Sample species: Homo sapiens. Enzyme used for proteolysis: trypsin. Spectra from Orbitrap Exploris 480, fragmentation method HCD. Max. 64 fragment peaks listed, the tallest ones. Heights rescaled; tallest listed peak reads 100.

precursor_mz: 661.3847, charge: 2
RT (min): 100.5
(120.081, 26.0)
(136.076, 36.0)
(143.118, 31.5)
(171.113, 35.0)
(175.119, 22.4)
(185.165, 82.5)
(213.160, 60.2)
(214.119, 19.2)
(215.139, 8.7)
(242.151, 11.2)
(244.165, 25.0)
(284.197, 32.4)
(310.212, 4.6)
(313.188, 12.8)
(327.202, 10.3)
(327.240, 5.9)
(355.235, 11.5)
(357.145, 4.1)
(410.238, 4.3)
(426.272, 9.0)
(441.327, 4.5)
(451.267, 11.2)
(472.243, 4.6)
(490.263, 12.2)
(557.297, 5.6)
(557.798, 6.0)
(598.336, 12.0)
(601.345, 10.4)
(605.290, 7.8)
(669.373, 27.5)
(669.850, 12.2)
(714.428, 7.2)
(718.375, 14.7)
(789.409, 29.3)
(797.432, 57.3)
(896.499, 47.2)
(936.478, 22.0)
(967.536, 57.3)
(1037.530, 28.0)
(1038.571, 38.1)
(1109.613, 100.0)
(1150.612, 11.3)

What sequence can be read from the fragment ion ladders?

A neutral mass of 1320.755 Da follows from the precursor at m/z 661.3847 with charge 2+.

Reading from the C-terminal end, the y series starts at water plus a proton (19.018):
y1 175.119: +156.101 = R
y3 451.267: +276.148 = possibly L/I + Y (order not shown)
y4 598.336: +147.069 = F
y5 669.373: +71.037 = A
y6 797.432: +128.059 = Q
y7 896.499: +99.067 = V
y8 967.536: +71.037 = A
y9 1038.571: +71.035 = A
y10 1109.613: +71.042 = A
Delta mass, final y ion to intact peptide (MH+): 212.15 = possibly L/I + V (order not shown)

b series, reading in from the N-terminus, initial value a proton (1.007):
b2 213.160: +212.153 = possibly L/I + V (order not shown)
b3 284.197: +71.037 = A
b4 355.235: +71.038 = A
b5 426.272: +71.037 = A

Combined: <gap 212.153>AAAVQAF<gap 276.148>R. These steps give only the mass of each gap.

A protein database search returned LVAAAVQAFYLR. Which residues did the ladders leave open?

212.153 = LV (calculated 212.152)
276.148 = YL (calculated 276.147)
Peptide mass: 1320.755 Da (calculated).

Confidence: 0.99
Fragment matches:
120.081: Imm-F
136.076: Imm-Y
143.118: int. VA-CO
171.113: int. VA
175.119: y1
185.165: a2
213.160: b2
214.119: int. AAA
242.151: int. VAA
284.197: b3
313.188: int. VAAA
327.240: a4
355.235: b4
426.272: b5
451.267: y3
598.336: y4
669.373: y5
797.432: y6
896.499: y7
967.536: y8
1038.571: y9
1109.613: y10